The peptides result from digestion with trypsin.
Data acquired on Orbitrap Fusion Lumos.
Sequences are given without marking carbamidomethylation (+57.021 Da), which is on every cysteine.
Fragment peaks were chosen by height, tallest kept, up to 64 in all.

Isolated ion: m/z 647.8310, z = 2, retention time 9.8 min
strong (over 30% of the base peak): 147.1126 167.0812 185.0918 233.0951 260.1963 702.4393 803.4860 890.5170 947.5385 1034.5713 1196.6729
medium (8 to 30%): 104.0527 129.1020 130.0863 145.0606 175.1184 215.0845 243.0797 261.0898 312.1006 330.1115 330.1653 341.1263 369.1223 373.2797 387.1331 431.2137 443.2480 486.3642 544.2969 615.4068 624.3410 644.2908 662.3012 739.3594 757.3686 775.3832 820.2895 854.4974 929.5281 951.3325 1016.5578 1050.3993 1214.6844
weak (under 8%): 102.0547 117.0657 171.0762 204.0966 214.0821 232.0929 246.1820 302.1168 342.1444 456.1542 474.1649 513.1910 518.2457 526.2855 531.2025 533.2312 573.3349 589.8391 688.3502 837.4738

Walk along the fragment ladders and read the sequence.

Precursor m/z 647.8310 at 2+ works out to 1293.647 Da neutral mass.

y ions, from the C-terminus, starting at water plus a proton (19.018):
y1 147.1126: +128.0948 = K
y2 260.1963: +113.0837 = L/I
y3 373.2797: +113.0834 = L/I
y4 486.3642: +113.0845 = L/I
y5 615.4068: +129.0426 = E
y6 702.4393: +87.0325 = S
y7 803.4860: +101.0467 = T
y8 890.5170: +87.0310 = S
y9 947.5385: +57.0215 = G
y10 1034.5713: +87.0328 = S
From the last y ion up to MH+: 260.08 = possibly E + M

Partial sequence: [gap 260.08]SGSTSELLLK. Any L could be I.

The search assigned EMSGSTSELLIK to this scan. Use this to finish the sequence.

260.08: EM, 260.083 by calculation
Its calculated mass is 1293.649 Da, and the precursor gives 1293.647.

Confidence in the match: 99%
Fragment matches: 147.1126 y(1), 260.1963 y(2), 373.2797 y(3), 486.3642 y(4), 615.4068 y(5), 702.4393 y(6), 803.4860 y(7), 890.5170 y(8), 947.5385 y(9), 1034.5713 y(10), 261.0898 b(2), 129.1020 y(1)-H2O, 130.0863 y(1)-NH3, 929.5281 y(9)-H2O, 1016.5578 y(10)-H2O, 243.0797 b(2)-H2O, 330.1115 b(3)-H2O, 387.1331 b(4)-H2O, 474.1649 b(5)-H2O, 102.0547 a(1), 233.0951 a(2), 117.0657 int(SG-CO), 145.0606 int(SG), 214.0821 int(SGS-H2O), 232.0929 int(SGS), 330.1653 int(SEL), 431.2137 int(TSEL), 443.2480 int(SELL), 104.0527 immonium M